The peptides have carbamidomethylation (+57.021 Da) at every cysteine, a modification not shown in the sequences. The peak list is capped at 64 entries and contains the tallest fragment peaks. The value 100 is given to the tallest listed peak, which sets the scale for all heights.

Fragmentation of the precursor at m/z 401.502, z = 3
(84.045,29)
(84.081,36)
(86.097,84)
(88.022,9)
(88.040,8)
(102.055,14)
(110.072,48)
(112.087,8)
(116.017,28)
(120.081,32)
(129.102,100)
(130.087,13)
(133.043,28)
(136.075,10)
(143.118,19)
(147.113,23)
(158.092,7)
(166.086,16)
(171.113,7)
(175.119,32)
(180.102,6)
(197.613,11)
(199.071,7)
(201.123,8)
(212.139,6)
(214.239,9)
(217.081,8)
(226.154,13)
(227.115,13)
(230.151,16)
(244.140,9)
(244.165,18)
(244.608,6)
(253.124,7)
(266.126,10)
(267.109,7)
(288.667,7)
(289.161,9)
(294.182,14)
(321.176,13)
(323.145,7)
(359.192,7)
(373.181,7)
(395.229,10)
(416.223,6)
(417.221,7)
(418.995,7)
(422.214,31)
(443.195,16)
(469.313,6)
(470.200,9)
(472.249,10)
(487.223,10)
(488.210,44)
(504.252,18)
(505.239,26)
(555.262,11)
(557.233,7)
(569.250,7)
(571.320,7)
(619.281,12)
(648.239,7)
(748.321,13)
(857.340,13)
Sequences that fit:
  SREDCCTKF (confidence 99%)
Modified residues: only the fixed ones; Explained intensity: 29%; Cleavages seen: 7 of 8; Measured neutral mass: 1201.484 Da; Order not fixed by the main ion series: S1-R2
Fragment assignments:
| m/z | ion |
|---|---|
| 84.05 | E-H2O immonium |
| 84.08 | K-NH3 immonium |
| 88.04 | D immonium |
| 102.06 | E immonium |
| 112.09 | R-NH3 immonium |
| 120.08 | F immonium |
| 133.04 | C(cam) immonium |
| 166.09 | y(1) |
| 227.12 | b(2)-NH3 |
| 244.14 | b(2) |
| 244.61 | b(4)^2 |
| 294.18 | y(2) |
| 373.18 | b(3) |
| 395.23 | y(3) |
| 470.20 | b(4)-H2O |
| 488.21 | b(4) |
| 555.26 | y(4) |
| 648.24 | b(5) |

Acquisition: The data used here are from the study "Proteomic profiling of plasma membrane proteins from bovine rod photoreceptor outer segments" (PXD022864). Organisms in this study: Bos taurus and Mus musculus. Conditions of this sample: material: retina serial section; section number: 6. The protease here was trypsin. Instrument used: Q Exactive HF. Fragmentation used: HCD.